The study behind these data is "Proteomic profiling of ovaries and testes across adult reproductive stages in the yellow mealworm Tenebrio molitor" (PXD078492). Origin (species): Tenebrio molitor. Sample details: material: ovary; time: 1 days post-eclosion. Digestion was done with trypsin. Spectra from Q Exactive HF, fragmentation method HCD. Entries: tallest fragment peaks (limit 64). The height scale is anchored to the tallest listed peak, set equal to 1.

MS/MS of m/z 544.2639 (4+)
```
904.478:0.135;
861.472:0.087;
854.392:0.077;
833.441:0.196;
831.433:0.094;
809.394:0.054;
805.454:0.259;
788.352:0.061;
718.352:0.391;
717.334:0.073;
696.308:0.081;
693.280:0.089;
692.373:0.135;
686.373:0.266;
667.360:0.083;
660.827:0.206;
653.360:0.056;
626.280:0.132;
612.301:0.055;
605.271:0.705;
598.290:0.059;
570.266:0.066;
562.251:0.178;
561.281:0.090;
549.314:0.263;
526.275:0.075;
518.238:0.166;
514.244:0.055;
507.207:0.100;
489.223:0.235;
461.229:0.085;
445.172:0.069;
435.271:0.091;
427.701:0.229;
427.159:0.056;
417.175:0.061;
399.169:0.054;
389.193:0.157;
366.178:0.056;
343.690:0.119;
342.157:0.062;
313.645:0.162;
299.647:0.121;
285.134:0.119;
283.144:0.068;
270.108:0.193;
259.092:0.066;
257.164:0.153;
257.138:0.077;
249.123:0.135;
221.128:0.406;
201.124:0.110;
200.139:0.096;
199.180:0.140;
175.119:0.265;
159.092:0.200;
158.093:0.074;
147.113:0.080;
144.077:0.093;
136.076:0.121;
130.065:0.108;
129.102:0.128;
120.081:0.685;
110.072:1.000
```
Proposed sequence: HFGFHLDPGDFAFHNFLR
Estimated confidence: very high, 99%
Chemical formula: C105H136N28O24 | Explained intensity: 51% | Bond coverage: 13 of 17 | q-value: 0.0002 | Protein: SHSP domain-containing protein (GEV33_012671, A0A8J6H9A3) | Taxon: Tenebrio molitor | Residues whose order the peaks leave open: H1-F2, L6-D7, G9-D10, F16-L17
Peak identities: 110.072 immonium H, 120.081 immonium F, 158.093 y(1)-NH3, 175.119 y(1), 257.138 a(2), 270.108 DPG internal, 285.134 b(2), 313.645 b(5)++, 342.157 b(3), 343.690 y(5)++, 366.178 HLD internal, 417.175 PGDF internal, 427.701 b(7)++, 435.271 y(3), 461.229 a(4), 489.223 b(4), 526.275 y(8)++, 549.314 y(4), 562.251 b(10)++, 598.290 a(5), 612.301 y(10)++, 626.280 b(5), 660.827 y(11)++, 686.373 y(5), 833.441 y(6), 854.392 b(7), 904.478 y(7)